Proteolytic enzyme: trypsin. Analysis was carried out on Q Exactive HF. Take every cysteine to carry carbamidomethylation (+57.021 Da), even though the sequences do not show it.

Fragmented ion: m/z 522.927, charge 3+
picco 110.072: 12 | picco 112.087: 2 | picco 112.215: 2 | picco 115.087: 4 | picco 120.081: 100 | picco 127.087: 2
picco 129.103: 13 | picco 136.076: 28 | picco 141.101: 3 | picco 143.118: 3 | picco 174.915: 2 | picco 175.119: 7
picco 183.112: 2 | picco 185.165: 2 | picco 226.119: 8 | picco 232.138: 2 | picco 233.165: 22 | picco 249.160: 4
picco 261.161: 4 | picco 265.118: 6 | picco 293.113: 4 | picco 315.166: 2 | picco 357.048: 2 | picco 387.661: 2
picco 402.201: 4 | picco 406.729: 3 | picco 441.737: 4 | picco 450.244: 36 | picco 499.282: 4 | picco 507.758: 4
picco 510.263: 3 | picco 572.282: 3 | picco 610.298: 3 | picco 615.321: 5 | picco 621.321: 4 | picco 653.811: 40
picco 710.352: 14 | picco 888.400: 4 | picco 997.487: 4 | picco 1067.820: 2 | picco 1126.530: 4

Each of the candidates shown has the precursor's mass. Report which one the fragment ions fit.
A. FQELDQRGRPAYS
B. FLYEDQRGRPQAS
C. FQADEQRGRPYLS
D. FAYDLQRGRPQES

B
How many b and y ions does each candidate match? 1 for A, 8 for B, 1 for C and 2 for D.

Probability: 99%
Peak identities:
- y4+, 402.201
- y6+, 615.321
- y8++, 450.244
- y9++, 507.758
- y10++, 572.282
- y11++, 653.811
- y12++, 710.352
- b2+, 261.161
- y9-NH3+, 997.487
- y10-NH3+, 1126.530
- a2+, 233.165
- internal-PQ, 226.119
- internal-YE-CO, 265.118
- internal-YE, 293.113
- immonium R-NH3, 112.087
- immonium F, 120.081
- immonium Y, 136.076